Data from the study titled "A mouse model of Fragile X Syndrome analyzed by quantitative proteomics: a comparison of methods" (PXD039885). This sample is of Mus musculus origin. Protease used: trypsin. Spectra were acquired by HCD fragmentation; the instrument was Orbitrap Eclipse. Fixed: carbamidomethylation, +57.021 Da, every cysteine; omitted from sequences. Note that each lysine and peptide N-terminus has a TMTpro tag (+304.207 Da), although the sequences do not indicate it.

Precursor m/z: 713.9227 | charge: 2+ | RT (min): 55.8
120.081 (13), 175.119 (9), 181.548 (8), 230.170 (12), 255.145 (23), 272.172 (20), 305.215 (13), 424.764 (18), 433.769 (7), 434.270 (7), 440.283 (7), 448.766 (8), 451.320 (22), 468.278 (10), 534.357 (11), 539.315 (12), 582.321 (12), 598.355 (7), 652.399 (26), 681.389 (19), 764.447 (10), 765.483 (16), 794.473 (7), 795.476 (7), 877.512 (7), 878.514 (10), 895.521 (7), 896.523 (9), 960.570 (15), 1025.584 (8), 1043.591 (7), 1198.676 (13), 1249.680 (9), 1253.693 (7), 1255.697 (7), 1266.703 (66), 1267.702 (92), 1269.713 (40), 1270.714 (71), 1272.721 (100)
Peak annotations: {"175.119": "y1", "272.172": "y2", "468.278": "b1", "582.321": "b2", "681.389": "b3", "794.473": "b4", "895.521": "b5", "255.145": "y2-NH3", "877.512": "b5-H2O", "440.283": "a1", "120.081": "F immonium", "305.215": "intact tag"}
Plausible peptides:
- YNVITFLPR, probability 99%
Mods: only the fixed ones; Chemical formula: C62[13C]7H108N14[15N]2O16; From protein: Phospholipid-transporting ATPase IA (Atp8a1, P70704); Residues: 59-67